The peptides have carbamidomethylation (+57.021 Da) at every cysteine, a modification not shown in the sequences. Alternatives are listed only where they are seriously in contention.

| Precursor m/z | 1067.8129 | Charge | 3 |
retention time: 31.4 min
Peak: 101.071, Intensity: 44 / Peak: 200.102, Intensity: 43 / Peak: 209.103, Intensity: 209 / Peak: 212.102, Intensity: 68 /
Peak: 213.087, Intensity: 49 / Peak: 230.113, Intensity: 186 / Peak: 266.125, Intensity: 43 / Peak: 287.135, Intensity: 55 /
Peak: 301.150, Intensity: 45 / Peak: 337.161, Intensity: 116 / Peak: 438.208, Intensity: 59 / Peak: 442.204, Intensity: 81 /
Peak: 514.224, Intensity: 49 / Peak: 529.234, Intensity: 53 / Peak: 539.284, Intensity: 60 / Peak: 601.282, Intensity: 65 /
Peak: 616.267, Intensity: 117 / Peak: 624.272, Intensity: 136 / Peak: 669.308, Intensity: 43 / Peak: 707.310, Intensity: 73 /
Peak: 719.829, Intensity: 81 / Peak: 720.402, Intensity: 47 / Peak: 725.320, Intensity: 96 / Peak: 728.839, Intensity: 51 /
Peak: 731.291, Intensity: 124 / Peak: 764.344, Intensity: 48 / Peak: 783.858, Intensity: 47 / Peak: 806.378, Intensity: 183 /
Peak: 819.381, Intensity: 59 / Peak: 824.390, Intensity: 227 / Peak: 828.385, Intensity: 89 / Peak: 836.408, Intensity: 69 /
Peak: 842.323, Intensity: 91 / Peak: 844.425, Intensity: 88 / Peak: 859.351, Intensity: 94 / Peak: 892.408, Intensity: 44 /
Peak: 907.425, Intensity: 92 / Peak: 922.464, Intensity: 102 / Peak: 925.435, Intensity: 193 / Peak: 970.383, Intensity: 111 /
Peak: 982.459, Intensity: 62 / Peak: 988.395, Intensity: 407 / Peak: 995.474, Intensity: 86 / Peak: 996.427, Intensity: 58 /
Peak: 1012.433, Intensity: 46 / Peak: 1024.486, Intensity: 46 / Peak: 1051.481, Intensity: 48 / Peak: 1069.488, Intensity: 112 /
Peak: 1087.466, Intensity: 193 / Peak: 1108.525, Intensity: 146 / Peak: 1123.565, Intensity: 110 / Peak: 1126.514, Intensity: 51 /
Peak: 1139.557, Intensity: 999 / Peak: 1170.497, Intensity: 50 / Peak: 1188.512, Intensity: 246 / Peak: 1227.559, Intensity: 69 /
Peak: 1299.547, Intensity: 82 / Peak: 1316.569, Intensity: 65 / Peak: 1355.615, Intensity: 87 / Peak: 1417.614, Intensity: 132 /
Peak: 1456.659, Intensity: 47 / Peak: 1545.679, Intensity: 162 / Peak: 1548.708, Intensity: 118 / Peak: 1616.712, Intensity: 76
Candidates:
* AHQTGETVTGSGTQTQAGATQTVEQDSSHQTG picked at isotope +1, probability 90%
Elemental formula: C126H202N42O56
Theoretical neutral mass: 3199.4250 Da
Explained intensity: 69%
Backbone bonds with an ion: 25 of 31
Species: Homo sapiens
Order taken from the database: A1-H2, G5-E6, G18-A19, H29-G32
Interpreted peaks:
ion	m/z
immonium Q	101.071
internal QA	200.102
b2+	209.103
internal QT-H2O	212.102
internal QT	230.113
internal HQ	266.125
y3-H2O+	287.135
internal TQA	301.150
b3+	337.161
b4+	438.208
y4+	442.204
y5+	529.234
y6+	616.267
b6+	624.272
b14-H2O++	669.308
b7-H2O+	707.310
b15-H2O++	719.829
b7+	725.320
b15++	728.839
y7+	731.291
b16-H2O++	783.858
b8-H2O+	806.378
b17-H2O++	819.381
b8+	824.390
b17++	828.385
y8-NH3+	842.323
y8+	859.351
b19++	892.408
b9-H2O+	907.425
b9+	925.435
y9-H2O+	970.383
b10+	982.459
y9+	988.395
b11-H2O+	1051.481
b11+	1069.488
y10+	1087.466
b12+	1126.514
y11-H2O+	1170.497
y11+	1188.512
b13+	1227.559
y12-NH3+	1299.547
y12+	1316.569
b14+	1355.615
y13+	1417.614
b15+	1456.659
y15+	1545.679
y16+	1616.712

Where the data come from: Material from Homo sapiens was analysed. Sample conditions: material: saliva; clinical group: healthy; fraction: 6. Fragmentation used: HCD.